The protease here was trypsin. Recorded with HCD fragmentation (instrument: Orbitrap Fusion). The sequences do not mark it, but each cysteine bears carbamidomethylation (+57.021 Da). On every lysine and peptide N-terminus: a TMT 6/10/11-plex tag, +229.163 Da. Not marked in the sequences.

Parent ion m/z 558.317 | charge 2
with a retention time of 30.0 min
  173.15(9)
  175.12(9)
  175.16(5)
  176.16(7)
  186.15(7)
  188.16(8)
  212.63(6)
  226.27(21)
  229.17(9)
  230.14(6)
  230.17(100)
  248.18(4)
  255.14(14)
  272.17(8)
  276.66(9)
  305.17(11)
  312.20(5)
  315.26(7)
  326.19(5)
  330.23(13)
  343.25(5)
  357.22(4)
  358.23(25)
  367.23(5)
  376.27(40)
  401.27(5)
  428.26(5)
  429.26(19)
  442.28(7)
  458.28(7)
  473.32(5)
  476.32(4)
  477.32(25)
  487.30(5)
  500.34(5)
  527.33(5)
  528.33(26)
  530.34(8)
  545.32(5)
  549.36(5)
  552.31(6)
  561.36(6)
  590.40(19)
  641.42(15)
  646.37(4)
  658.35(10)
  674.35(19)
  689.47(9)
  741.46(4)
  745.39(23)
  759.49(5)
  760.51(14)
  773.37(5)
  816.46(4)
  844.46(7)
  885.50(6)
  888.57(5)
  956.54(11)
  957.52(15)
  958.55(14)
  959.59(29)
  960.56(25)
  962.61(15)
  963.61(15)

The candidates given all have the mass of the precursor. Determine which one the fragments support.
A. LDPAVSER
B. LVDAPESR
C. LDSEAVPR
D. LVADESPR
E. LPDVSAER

Select C (LDSEAVPR).

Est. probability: 99%
Annotation:
230.17  whole tag
745.39  b5
674.35  b4
255.14  y2-NH3
658.35  y6
175.12  y1
272.17  y2
458.28  b2
844.46  b6
442.28  y4
315.26  a1
343.25  b1
773.37  y7
545.32  b3